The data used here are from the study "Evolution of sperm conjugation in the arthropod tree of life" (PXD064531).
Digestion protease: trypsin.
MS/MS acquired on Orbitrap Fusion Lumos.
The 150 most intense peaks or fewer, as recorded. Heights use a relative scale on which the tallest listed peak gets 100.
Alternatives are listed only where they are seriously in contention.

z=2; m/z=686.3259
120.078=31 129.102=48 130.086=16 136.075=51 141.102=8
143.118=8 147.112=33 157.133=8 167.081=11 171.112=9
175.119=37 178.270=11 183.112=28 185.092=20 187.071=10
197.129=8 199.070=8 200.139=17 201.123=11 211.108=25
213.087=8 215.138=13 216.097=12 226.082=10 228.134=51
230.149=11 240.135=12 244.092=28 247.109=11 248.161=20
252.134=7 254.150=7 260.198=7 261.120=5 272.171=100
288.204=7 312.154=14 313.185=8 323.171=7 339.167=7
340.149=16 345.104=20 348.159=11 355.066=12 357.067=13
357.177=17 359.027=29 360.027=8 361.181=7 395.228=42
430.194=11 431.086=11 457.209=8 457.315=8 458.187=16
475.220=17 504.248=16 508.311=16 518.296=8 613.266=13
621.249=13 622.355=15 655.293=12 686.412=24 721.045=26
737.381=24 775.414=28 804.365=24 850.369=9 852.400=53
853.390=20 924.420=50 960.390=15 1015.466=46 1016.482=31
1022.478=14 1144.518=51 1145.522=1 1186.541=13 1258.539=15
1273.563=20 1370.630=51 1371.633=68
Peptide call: LNEYDDNLFTK
How sure: 99%
Other possibilities: nothing close
Formula: C61H90N14O22
Calculated mass: 1370.6354 Da
Precursor error: +1.3 ppm
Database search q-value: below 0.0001
Precursor neutral mass: 1370.637 Da
Order taken from the database: none
Matched peaks: {"1371.633": "precursor", "852.400": "y7", "228.134": "b2", "1144.518": "y9", "136.075": "immonium Y", "129.102": "y1-H2O", "1015.466": "y8", "395.228": "y3", "147.112": "y1", "120.078": "immonium F", "211.108": "b2-NH3", "737.381": "y6", "248.161": "y2", "345.104": "int(DDN)", "357.177": "b3", "200.139": "a2", "340.149": "b3-NH3", "458.187": "int(DDNL)", "508.311": "y4", "130.086": "y1-NH3", "960.390": "b8-NH3", "1258.539": "y10", "622.355": "y5", "230.149": "y2-H2O", "339.167": "b3-H2O", "1145.522": "y9 M+1"}